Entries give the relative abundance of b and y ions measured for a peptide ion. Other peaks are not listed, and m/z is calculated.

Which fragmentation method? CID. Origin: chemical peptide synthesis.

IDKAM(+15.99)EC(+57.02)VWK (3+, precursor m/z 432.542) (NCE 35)
147.113   1.5% y1;
167.100   0.1% y2^2;
179.110   0.1% b3^2;
229.118   2.6% b2;
288.147   2.0% b5^2;
296.649   0.7% y4^2;
333.192   2.9% y2;
352.668   1.0% b6^2;
357.213   0.6% b3;
361.171   0.6% y5^2;
428.250   0.3% b4;
432.261   0.1% y3;
434.688   0.1% y6^2;
470.207   1.0% y7^2;
482.217   0.3% b8^2;
534.254   27.7% y8^2;
575.257   2.3% b9^2;
575.286   2.3% b5;
591.768   100.0% y9^2;
592.291   78.8% y4;
704.328   0.3% b6;
721.334   1.6% y5;
864.359   0.2% b7;
868.369   0.4% y6;
939.406   1.3% y7;
963.427   0.7% b8

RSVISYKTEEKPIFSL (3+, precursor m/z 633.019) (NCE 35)
219.134   11.2% y2;
244.140   3.0% b2;
272.166   3.8% b5^2;
343.209   12.1% b3;
366.202   11.3% y3;
417.242   9.0% y7^2;
456.293   25.8% b4;
468.269   20.6% b8^2;
479.286   8.8% y4;
532.287   18.9% y9^2;
532.790   18.9% b9^2;
543.325   33.8% b5;
576.339   62.7% y5;
596.335   24.5% y10^2;
597.312   34.6% b10^2;
661.359   38.4% b11^2;
704.434   28.4% y6;
706.388   69.5% b6;
721.382   4.8% y12^2;
766.428   75.6% b13^2;
827.459   12.5% y14^2;
833.477   31.3% y7;
834.483   79.1% b7;
839.962   100.0% b14^2;
883.478   40.9% b15^2;
935.531   6.0% b8;
962.519   27.0% y8;
1063.567   33.1% y9;
1064.573   17.4% b9;
1191.662   0.4% y10;
1193.616   0.8% b10;
1321.711   1.0% b11;
1354.725   0.4% y11;
1418.764   0.2% b12

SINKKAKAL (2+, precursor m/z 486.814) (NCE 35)
201.123   19.4% b2;
203.139   13.2% y2;
222.134   0.1% b4^2;
286.182   1.8% b5^2;
315.166   6.6% b3;
321.700   3.0% b6^2;
329.734   2.0% y6^2;
331.234   12.0% y3;
385.748   96.5% b7^2;
386.756   100.0% y7^2;
402.271   16.6% y4;
421.266   64.1% b8^2;
443.261   16.8% b4;
443.298   16.8% y8^2;
530.366   37.0% y5;
571.356   12.9% b5;
642.393   25.0% b6;
658.461   19.5% y6;
770.488   17.5% b7;
772.504   58.2% y7;
841.525   1.9% b8;
885.588   0.1% y8

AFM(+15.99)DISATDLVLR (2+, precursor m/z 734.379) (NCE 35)
219.113   0.2% b2;
288.203   8.5% y2;
366.148   2.5% b3;
387.271   6.9% y3;
394.237   0.1% y7^2;
481.175   11.1% b4;
494.295   0.2% y9^2;
500.355   5.1% y4;
594.259   38.4% b5;
615.382   13.2% y5;
625.326   18.5% y11^2;
681.291   14.8% b6;
698.861   3.9% y12^2;
716.430   30.2% y6;
752.328   4.9% b7;
787.467   27.5% y7;
853.376   5.7% b8;
874.499   100.0% y8;
968.403   3.0% b9;
987.583   7.6% y9;
1081.487   6.2% b10;
1102.610   14.5% y10;
1180.555   11.8% b11;
1249.646   3.3% y11;
1293.640   6.3% b12

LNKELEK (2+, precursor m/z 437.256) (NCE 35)
147.113   15.7% y1;
228.134   23.5% b2;
243.140   3.1% b4^2;
276.155   7.6% y2;
299.682   0.9% b5^2;
323.692   6.8% y5^2;
356.229   5.5% b3;
364.203   4.0% b6^2;
380.714   86.0% y6^2;
389.239   22.1% y3;
485.272   17.8% b4;
518.282   38.1% y4;
598.356   15.2% b5;
646.377   100.0% y5;
727.398   34.1% b6;
760.420   27.2% y6

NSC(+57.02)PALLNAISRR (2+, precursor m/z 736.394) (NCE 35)
331.220   1.5% y2;
362.113   56.8% b3;
415.254   4.0% y7^2;
418.252   11.7% y3;
459.166   10.4% b4;
507.314   2.8% y9^2;
530.203   18.1% b5;
531.336   26.3% y4;
555.841   92.9% y10^2;
635.856   100.0% y11^2;
643.287   55.4% b6;
649.338   21.5% b12^2;
679.372   78.1% y12^2;
756.371   9.2% b7;
829.500   21.9% y7;
941.451   16.7% b9;
942.584   7.5% y8;
1013.621   13.0% y9;
1110.674   40.3% y10;
1270.705   3.9% y11;
1297.668   75.7% b12

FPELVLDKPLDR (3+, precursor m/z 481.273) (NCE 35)
175.119   12.2% y1;
202.119   0.1% y3^2;
245.128   7.3% b2;
250.645   9.3% y4^2;
290.146   1.1% y2;
314.692   10.2% y5^2;
372.206   3.6% y6^2;
374.171   3.3% b3;
403.230   2.9% y3;
428.748   7.7% y7^2;
471.768   3.1% b8^2;
487.255   1.1% b4;
500.283   30.9% y4;
520.295   0.3% b9^2;
534.824   15.5% y9^2;
576.837   0.4% b10^2;
586.324   6.3% b5;
599.346   65.9% y10^2;
628.378   3.7% y5;
634.350   19.4% b11^2;
647.872   100.0% y11^2;
699.408   3.7% b6;
743.405   3.0% y6;
814.435   9.3% b7;
856.489   1.9% y7;
942.529   2.3% b8;
955.557   0.4% y8;
1039.582   0.1% b9;
1068.641   0.2% y9;
1197.684   0.1% y10

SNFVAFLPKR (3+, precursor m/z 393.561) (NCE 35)
152.111   0.1% y2^2;
175.119   0.5% y1;
202.082   13.8% b2;
257.179   1.5% y4^2;
303.214   0.1% y2;
330.713   3.5% y5^2;
349.151   5.0% b3;
366.232   38.9% y6^2;
400.267   0.6% y3;
415.766   31.2% y7^2;
448.219   0.8% b4;
489.300   100.0% y8^2;
513.351   0.2% y4;
519.256   0.3% b5;
546.322   3.2% y9^2;
660.419   0.4% y5;
666.325   0.3% b6;
731.456   0.2% y6

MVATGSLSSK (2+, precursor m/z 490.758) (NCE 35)
147.113   0.2% y1;
231.116   29.1% b2;
234.145   1.0% y2;
261.150   0.6% y5^2;
302.153   7.9% b3;
321.177   1.9% y3;
340.185   0.1% y7^2;
375.703   1.7% y8^2;
403.201   6.2% b4;
425.237   0.6% y9^2;
434.261   1.1% y4;
460.222   1.0% b5;
521.293   2.1% y5;
547.254   0.4% b6;
578.314   14.3% y6;
660.339   0.7% b7;
679.362   16.7% y7;
747.371   0.8% b8;
750.399   100.0% y8;
834.403   0.4% b9;
849.468   6.5% y9

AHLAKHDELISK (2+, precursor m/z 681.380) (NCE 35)
209.103   29.8% b2;
234.145   24.6% y2;
322.187   63.7% b3;
347.229   10.9% y3;
387.206   1.1% b7^2;
393.224   33.2% b4;
421.224   1.2% y7^2;
451.728   1.5% b8^2;
460.313   18.4% y4;
508.270   21.9% b9^2;
520.790   2.6% y9^2;
521.319   24.3% b5;
564.812   50.1% b10^2;
577.332   33.5% y10^2;
589.356   40.0% y5;
608.328   34.2% b11^2;
645.862   33.5% y11^2;
658.378   9.7% b6;
704.383   18.1% y6;
773.405   35.1% b7;
841.441   100.0% y7;
902.448   20.0% b8;
969.536   42.1% y8;
1015.532   24.1% b9;
1040.573   66.5% y9;
1128.616   69.1% b10;
1153.658   54.6% y10;
1215.648   6.9% b11;
1290.716   0.1% y11